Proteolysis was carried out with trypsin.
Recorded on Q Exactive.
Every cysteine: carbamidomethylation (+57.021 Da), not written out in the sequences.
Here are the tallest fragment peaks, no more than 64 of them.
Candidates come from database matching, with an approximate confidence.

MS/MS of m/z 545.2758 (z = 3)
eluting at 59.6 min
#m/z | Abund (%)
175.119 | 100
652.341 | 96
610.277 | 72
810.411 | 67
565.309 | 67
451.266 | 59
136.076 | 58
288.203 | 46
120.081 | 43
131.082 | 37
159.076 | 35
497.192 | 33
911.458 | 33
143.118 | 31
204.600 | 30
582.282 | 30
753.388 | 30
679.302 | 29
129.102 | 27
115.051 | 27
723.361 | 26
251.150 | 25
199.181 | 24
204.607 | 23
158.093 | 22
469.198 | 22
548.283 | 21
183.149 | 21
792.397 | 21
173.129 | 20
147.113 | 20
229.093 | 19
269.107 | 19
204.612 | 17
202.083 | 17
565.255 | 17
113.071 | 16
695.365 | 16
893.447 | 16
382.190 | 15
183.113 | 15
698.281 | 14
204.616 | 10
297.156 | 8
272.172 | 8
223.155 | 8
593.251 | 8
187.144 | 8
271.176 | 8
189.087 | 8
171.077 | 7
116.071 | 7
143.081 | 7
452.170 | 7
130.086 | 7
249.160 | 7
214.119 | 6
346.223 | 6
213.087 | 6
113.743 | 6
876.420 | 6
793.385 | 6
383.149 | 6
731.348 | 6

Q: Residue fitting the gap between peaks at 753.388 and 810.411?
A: The observed gap, 57.023, agrees with the residue mass of glycine (G), 57.021.

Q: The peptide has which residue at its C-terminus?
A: R = arginine.

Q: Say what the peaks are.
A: y1 175.119, y2 288.203, y3 451.266, y4 565.309, y5 652.341, y6 753.388, y7 810.411, y8 911.458, b2 115.051, b3 229.093, b5 497.192, b6 610.277, b7 723.361, y1-NH3 158.093, y2-NH3 271.176, y4-NH3 548.283, y7-H2O 792.397, y7-NH3 793.385, y8-H2O 893.447, b6-NH3 593.251, a5 469.198, a6 582.282, a7 695.365, TG-CO internal 131.082, TG internal 159.076, TS-H2O internal 171.077, TS internal 189.087, SN internal 202.083, HL-CO internal 223.155, HL internal 251.150, MH internal 269.107, MHL internal 382.190, NMH internal 383.149, immonium Y 136.076

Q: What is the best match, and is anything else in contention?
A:
#1 GGNMHLITGTSNYLR, 99%

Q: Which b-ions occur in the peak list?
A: b2, b3, b5, b6 and b7.

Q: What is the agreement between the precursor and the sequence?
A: Referenced to the computed m/z of 545.2754, the error is +0.8 ppm.

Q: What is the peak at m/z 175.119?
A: Ion: y1. m/z: 175.119. Corresponds to the last residue (R), charge 1+.

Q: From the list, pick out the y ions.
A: y1, y2, y3, y4, y5, y6, y7 and y8.